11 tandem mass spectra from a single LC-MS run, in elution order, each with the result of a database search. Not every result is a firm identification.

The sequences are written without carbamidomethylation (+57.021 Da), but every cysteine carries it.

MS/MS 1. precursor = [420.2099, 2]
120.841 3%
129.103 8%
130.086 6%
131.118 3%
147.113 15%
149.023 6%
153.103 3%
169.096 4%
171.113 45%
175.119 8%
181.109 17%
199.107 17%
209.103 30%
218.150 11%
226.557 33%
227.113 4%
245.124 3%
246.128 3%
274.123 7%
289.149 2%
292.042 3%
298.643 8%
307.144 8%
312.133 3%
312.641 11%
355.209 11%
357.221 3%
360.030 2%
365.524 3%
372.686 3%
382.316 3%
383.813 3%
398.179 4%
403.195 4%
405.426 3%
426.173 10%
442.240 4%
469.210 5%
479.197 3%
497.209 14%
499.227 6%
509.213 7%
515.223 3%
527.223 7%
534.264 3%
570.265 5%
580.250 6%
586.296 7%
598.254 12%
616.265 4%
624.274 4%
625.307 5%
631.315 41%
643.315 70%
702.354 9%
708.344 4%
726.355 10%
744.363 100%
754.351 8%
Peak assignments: 175.119 (y1 +R) | 534.264 (y5) | 631.315 (y6 +P) | 702.354 (y7 +A) | 209.103 (b2 +HA) | 245.124 (y2-NH3) | 403.195 (y4-NH3) | 181.109 (a2)
Plausible peptides:
* HAPNTGSR [0.75]

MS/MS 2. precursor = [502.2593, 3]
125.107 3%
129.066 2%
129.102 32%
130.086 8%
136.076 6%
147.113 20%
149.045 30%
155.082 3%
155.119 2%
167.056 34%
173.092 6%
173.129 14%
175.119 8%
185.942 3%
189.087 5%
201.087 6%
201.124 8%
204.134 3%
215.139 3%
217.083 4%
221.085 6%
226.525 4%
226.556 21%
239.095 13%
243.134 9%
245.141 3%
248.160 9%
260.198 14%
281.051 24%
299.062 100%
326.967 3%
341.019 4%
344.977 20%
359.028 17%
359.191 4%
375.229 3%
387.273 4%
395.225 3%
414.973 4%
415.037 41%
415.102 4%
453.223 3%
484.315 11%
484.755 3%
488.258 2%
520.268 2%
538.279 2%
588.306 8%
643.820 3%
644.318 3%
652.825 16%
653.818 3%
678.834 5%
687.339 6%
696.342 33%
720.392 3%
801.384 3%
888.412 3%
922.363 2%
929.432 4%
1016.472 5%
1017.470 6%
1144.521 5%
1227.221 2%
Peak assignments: nothing assigned
Plausible peptides: none found

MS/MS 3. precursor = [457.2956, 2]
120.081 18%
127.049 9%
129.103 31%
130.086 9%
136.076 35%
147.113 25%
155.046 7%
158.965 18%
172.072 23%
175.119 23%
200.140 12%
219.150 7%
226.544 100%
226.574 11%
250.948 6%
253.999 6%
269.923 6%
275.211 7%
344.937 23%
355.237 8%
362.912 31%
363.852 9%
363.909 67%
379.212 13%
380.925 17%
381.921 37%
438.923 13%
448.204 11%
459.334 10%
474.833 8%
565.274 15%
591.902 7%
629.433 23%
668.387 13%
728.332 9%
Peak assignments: 147.113 (y1 +K) | 275.211 (y2 +K) | 459.334 (y4 +AL) | 629.433 (y6 +GI) | 172.072 (b2 +GN) | 129.103 (y1-H2O) | 130.086 (y1-NH3) | 155.046 (b2-NH3)
Plausible peptides:
* GNLGIALKK [0.90]
Modifications: none
Theoretical neutral mass: 912.5757 Da
Error: +1.1 ppm
Backbone bonds with an ion: 5 of 8
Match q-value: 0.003
Order taken from the database: G1-N2, G4-I5, A6-L7

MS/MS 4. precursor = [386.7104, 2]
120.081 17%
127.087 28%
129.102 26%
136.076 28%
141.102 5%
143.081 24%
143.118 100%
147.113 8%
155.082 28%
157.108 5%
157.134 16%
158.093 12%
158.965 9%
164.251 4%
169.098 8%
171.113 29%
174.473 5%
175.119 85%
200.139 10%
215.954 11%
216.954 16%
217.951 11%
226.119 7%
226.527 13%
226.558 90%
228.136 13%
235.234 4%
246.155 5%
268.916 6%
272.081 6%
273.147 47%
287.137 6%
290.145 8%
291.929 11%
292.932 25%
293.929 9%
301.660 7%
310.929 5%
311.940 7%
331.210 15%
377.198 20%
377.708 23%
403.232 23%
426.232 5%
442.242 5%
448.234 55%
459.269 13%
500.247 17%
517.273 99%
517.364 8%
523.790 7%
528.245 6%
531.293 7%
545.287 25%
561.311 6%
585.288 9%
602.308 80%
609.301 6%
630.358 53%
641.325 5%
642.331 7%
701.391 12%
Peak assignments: 175.119 (y1 +R) | 246.155 (y2 +A) | 377.198 (y3 +M) | 448.234 (y4 +A) | 545.287 (y5 +P) | 273.147 (y5++) | 602.308 (y6 +G) | 301.660 (y6++) | 171.113 (b2 +GL) | 228.136 (b3 +G) | 157.108 (y1-H2O) | 158.093 (y1-NH3) | 585.288 (y6-NH3) | 143.118 (a2) | 200.139 (a3) | 377.708 (precursor-H2O++) | 127.087 (int GP-CO) | 141.102 (int PA-CO) | 155.082 (int GP) | 169.098 (int PA) | 226.119 (int GPA)
Plausible peptides:
* GLGPAMAR [0.90]
Modifications: none
Theoretical neutral mass: 771.4061 Da
Error: +0.1 ppm
Backbone bonds with an ion: 6 of 7
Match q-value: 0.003
Order taken from the database: G1-L2

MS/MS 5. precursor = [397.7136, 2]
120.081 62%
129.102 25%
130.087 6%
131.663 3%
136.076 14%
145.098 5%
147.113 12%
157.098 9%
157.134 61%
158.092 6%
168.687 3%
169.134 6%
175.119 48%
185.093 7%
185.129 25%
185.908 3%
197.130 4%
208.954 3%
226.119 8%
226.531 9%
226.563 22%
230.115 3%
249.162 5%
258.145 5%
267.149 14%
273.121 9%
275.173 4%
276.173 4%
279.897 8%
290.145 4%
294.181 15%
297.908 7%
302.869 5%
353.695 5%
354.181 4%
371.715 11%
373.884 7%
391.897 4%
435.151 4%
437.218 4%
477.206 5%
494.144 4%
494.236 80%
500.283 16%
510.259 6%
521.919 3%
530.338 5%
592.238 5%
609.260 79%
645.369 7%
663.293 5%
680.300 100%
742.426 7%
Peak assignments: nothing assigned
Plausible peptides: unassigned

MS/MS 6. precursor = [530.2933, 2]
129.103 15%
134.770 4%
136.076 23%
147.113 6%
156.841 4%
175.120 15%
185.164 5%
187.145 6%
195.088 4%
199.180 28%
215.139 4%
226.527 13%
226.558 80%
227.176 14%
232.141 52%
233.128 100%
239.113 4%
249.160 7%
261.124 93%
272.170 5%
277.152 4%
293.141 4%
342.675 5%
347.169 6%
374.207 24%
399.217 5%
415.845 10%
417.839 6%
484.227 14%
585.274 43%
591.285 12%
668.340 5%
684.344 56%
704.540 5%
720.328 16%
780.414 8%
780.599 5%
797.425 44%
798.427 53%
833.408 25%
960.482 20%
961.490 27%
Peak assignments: 175.120 (y1 +R) | 591.285 (y5) | 720.328 (y6 +E) | 833.408 (y7 +L) | 227.176 (b2 +LL) | 199.180 (a2)
Plausible peptides:
* LLLENSTNR [0.85]
Modifications: none
Theoretical neutral mass: 1058.5720 Da
Error: +0.0 ppm
Backbone bonds with an ion: 4 of 8
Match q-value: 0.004
Order taken from the database: N5-N8

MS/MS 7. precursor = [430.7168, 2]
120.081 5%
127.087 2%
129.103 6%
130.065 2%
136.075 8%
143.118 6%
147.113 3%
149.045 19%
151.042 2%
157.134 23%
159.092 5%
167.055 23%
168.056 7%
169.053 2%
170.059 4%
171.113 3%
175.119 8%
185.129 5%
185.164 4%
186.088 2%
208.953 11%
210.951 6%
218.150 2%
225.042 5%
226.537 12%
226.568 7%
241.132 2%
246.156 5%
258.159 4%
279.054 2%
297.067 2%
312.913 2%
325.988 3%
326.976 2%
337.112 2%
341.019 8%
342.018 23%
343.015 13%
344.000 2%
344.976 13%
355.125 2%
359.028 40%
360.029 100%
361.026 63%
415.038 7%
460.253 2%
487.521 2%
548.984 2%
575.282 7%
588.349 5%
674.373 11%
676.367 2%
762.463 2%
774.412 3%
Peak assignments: 175.119 (y1 +R) | 246.156 (y2 +A) | 460.253 (y4 +VD) | 575.282 (y5 +D) | 258.159 (a2) | 159.092 (W immonium)
Plausible peptides:
* WVDVDAR [0.55]

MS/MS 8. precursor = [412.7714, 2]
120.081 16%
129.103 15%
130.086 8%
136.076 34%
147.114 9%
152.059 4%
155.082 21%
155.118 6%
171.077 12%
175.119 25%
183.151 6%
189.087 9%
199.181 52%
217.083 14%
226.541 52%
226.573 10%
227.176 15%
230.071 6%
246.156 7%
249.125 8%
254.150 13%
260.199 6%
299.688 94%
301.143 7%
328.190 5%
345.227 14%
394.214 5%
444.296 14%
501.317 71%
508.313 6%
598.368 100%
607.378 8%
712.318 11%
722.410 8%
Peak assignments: 175.119 (y1 +R) | 246.156 (y2 +A) | 345.227 (y3 +V) | 444.296 (y4 +V) | 501.317 (y5 +G) | 598.368 (y6 +P) | 299.688 (y6++) | 227.176 (b2 +LL) | 199.181 (a2) | 155.082 (int PG) | 254.150 (int PGV)
Plausible peptides:
* LLPGVVAR [0.90]
* LIPGVVAR [0.05]
Modifications: none
Theoretical neutral mass: 823.5280 Da
Error: +0.3 ppm
Backbone bonds with an ion: 6 of 7
Order taken from the database: none

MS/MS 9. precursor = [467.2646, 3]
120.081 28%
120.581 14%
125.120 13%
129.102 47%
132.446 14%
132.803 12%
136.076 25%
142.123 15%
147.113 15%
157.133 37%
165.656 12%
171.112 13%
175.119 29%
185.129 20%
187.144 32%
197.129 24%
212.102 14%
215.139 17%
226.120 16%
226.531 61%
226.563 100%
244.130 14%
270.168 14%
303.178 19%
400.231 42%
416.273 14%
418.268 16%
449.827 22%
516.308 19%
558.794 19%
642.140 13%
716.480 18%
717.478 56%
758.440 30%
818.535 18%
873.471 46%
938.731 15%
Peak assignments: 175.119 (y1 +R) | 516.308 (y4 +EIV) | 758.440 (y6 +LE) | 873.471 (y7 +D) | 558.794 (y9++ +DK) | 185.129 (b2 +LA) | 157.133 (a2)
Plausible peptides:
* LAVDKDLEEIVR [0.95]
Modifications: none
Theoretical neutral mass: 1398.7718 Da
Error: +0.1 ppm
Backbone bonds with an ion: 6 of 11
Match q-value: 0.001
Order taken from the database: L1-A2, D4-K5, L7-E8, E9-V11

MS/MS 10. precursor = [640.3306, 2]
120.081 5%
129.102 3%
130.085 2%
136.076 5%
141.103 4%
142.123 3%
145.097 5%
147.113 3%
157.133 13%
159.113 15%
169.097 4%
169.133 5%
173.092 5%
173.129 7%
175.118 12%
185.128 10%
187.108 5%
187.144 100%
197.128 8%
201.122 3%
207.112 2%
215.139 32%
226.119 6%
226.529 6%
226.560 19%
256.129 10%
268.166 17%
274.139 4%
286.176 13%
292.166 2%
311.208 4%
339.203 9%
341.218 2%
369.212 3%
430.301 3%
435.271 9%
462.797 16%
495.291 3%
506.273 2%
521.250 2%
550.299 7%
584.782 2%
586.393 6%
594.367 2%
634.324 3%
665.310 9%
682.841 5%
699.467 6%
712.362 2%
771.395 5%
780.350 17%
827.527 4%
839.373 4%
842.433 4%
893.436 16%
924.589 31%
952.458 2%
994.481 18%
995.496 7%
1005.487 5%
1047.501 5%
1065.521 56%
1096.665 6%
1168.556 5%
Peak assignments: nothing assigned
Plausible peptides: unknown
Some peaks fit a peptide that may have been co-isolated: ALTAPQLGVVALK (2+, m/z 640.90): 147.113 (y1) | 185.128 (b2) | 286.176 (b3) | 430.301 (y4) | 586.393 (y6) | 924.589 (y9) | 1096.665 (y11)

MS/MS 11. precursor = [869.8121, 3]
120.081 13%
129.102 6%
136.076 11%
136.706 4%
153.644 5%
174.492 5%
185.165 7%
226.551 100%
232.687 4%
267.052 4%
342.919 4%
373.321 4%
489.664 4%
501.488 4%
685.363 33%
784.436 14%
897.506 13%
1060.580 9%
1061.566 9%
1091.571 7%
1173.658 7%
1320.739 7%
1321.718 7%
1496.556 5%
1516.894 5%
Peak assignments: 685.363 (y6) | 784.436 (y7 +V) | 897.506 (y8 +I) | 1060.580 (y9 +Y) | 1173.658 (y10 +I) | 1320.739 (y11 +F) | 1091.571 (b10) | 185.165 (a2) | 120.081 (F immonium) | 136.076 (Y immonium)
Plausible peptides:
* IVDGLSSYKQPVFIYIVPNGELR [0.90]
Modifications: none
Theoretical neutral mass: 2606.4108 Da
Error: +1.4 ppm
Backbone bonds with an ion: 7 of 22
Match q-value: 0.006
Order taken from the database: I1-Q10, P11-V12, P18-R23

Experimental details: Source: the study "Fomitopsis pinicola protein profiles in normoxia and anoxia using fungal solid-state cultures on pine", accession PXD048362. Sample origin: Fomitopsis pinicola. The enzyme used for digestion was trypsin. Spectrometer: Orbitrap Exploris 480.